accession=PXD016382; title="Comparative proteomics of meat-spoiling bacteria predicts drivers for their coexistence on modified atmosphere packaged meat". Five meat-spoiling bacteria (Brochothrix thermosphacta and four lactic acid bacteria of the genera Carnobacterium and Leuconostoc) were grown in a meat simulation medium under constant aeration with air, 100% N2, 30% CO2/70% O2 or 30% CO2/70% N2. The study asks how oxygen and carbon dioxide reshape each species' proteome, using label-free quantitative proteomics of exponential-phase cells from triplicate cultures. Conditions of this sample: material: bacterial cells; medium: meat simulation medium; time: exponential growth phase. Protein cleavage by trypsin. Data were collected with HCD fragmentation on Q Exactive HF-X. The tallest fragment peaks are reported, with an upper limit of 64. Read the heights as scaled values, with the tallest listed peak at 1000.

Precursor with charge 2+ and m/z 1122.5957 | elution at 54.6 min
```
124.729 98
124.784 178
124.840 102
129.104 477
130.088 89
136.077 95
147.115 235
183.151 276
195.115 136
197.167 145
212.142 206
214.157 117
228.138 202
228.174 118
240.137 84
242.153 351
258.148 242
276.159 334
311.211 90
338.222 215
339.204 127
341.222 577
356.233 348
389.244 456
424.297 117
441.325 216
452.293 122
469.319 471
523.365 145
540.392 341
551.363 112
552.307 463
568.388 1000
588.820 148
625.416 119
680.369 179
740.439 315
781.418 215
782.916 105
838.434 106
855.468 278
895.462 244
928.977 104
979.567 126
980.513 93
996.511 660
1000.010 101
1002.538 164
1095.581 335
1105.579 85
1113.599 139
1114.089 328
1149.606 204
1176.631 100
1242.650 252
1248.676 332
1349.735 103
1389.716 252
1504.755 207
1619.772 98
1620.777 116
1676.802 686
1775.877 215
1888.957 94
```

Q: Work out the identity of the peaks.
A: {"129.10": "y1-H2O", "130.09": "y1-NH3", "136.08": "Y immonium", "147.12": "y1", "214.16": "int QL-CO", "228.14": "int VQ", "228.17": "b2", "242.15": "int QL", "258.15": "y2-H2O", "276.16": "y2", "338.22": "b3-H2O", "339.20": "b3-NH3", "341.22": "int VQL", "356.23": "b3", "389.24": "y3", "441.33": "a4", "452.29": "b4-NH3", "469.32": "b4", "540.39": "a5", "551.36": "b5-NH3", "552.31": "y4", "568.39": "b5", "625.42": "b6", "680.37": "y5", "740.44": "b7", "781.42": "y6", "782.92": "b14++", "838.43": "b8-NH3", "855.47": "b8", "895.46": "y7", "996.51": "y8", "1000.01": "y17-H2O++", "1002.54": "b9", "1095.58": "y9", "1114.09": "precursor-NH3++", "1149.61": "b10", "1242.65": "y10", "1248.68": "b11", "1349.74": "b12", "1389.72": "y11", "1504.76": "y12", "1619.77": "y13", "1620.78": "y13 13C", "1676.80": "y14", "1775.88": "y15", "1888.96": "y16"}

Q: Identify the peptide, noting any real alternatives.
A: KVQLVGDDFFVTNTQYLEK
Estimated confidence: secure, 99%

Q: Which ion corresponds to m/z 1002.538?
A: Identity of m/z 1002.538: b9 - the first 9 residues (KVQLVGDDF), charge 1+.

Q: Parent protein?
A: Enolase (eno, A0AB35G0D6, Leuconostoc gelidum), residues 310 to 328; number of other genes with the same peptide: 1.